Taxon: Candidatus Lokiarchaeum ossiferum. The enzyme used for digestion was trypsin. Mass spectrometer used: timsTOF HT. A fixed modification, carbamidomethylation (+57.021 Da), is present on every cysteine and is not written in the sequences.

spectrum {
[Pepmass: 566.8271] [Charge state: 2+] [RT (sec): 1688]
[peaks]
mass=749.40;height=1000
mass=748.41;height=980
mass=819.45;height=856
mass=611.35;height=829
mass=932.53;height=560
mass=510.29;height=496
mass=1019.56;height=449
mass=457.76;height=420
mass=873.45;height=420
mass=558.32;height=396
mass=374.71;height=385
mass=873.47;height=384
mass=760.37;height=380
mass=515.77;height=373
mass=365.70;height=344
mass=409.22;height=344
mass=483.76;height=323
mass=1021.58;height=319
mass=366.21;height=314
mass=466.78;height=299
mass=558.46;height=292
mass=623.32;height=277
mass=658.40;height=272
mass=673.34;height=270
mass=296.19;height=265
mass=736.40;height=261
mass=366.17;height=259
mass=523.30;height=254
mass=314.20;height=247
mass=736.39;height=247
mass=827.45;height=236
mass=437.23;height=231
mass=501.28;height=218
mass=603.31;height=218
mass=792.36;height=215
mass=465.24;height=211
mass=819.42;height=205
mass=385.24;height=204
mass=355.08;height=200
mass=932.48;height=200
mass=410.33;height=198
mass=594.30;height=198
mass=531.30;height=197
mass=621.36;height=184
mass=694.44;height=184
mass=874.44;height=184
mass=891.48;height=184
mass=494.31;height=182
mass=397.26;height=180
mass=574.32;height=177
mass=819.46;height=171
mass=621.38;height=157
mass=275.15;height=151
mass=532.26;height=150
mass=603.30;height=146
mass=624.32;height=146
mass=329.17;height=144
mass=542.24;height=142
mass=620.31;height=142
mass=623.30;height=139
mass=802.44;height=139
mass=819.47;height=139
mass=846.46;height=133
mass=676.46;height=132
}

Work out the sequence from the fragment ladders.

The precursor's neutral mass is 1131.640 Da, given m/z 566.8271 and charge 2+.

y series from the C-terminal end, starting value H2O + H+ (19.018):
y ion 397.26: +378.24 = an unassigned stretch
y ion 611.35: +214.09 = a gap (could be D + V, in either order)
y ion 748.41: +137.06 = H
y ion 819.45: +71.04 = A
y ion 932.53: +113.08 = L/I
y ion 1019.56: +87.03 = S
From the final y ion to the full peptide (MH+): 113.09 = L/I

Take a proton (1.007) as the start and read the b series from the N-terminus:
b ion 314.20: +313.19 = an unassigned stretch
b ion 621.36: +307.16 = an unassigned stretch
b ion 736.40: +115.04 = D
b ion 873.45: +137.05 = H
Final b -> MH+ less water: 241.19 = a gap (could be K + L/I, in either order)

b 621.36 plus y 611.35 differs from the neutral mass plus two protons by 99.06 = V

What the steps support is LSLAHVDH(241.19 Da); they leave the rest open. Mass does not tell L from I, so L stands for either.

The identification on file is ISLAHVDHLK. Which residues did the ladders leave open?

241.19: LK, 241.179 by calculation
Its calculated mass is 1131.640 Da, and the precursor gives 1131.640.

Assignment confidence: confident, 99%
Fragment annotation: 314.20: b3; 365.70: y6-H2O++; 374.71: y6++; 397.26: y3; 409.22: int. SLAH; 437.23: b8++; 457.76: y8-H2O++; 501.28: y9-H2O++; 510.29: y9++; 558.32: precursor-NH3++; 611.35: y5; 621.36: b6; 736.40: b7; 748.41: y6; 819.45: y7; 873.45: b8; 932.53: y8; 1019.56: y9